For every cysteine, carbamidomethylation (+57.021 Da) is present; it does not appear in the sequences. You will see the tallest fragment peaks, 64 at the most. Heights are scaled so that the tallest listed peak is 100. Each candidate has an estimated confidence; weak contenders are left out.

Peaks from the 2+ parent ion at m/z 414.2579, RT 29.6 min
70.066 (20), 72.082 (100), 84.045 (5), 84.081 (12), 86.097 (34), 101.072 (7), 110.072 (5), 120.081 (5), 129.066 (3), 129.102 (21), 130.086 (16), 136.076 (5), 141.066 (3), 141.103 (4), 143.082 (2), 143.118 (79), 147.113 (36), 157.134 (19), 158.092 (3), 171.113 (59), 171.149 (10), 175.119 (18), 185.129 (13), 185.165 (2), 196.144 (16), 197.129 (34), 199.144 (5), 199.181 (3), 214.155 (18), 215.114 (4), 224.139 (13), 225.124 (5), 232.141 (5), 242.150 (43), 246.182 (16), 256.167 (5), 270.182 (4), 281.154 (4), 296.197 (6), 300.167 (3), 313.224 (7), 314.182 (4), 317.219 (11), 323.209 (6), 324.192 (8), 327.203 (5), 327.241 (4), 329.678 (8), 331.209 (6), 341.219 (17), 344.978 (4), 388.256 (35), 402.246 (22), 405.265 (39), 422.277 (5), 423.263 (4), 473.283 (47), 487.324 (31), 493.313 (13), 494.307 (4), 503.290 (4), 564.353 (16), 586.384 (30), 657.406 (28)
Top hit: AVALAAVGR (prob. 0.99)
Modifications: none; Formula: C36H66N12O10; Matched intensity: 51%; Bonds covered: 7 of 8; Protein: S-adenosyl methyltransferase (FRAAL1638, Q0RQ83); Protein's organism: Frankia alni; Order not fixed by the main ion series: A1-V2
Assignments:
  72.08 imm. V
  86.10 imm. L/I
  143.08 int(AA)
  143.12 a2
  157.13 int(AL-CO)
  158.09 y1-NH3
  171.11 b2
  175.12 y1
  185.13 int(AL)
  214.16 a3
  215.11 y2-NH3
  224.14 b3-H2O
  232.14 y2
  242.15 b3
  256.17 int(ALA)
  314.18 y3-NH3
  327.20 int(ALAA)
  331.21 y3
  402.25 y4
  473.28 y5
  657.41 y7
Looks chimeric with: QLVVAAVK (2+, m/z 414.27): y1 147.11, y2 246.18, y3 317.22, b3 341.22, y4 388.26, y5 487.32

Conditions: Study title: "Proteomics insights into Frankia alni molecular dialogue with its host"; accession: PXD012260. The sample was prepared from Frankia alni ACN14a. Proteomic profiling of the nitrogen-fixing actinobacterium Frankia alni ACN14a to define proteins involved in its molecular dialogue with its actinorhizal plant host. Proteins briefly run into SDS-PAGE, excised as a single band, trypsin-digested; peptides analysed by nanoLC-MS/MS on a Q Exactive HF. Conditions of this sample: strain: ACN14a. Proteins were proteolysed with trypsin.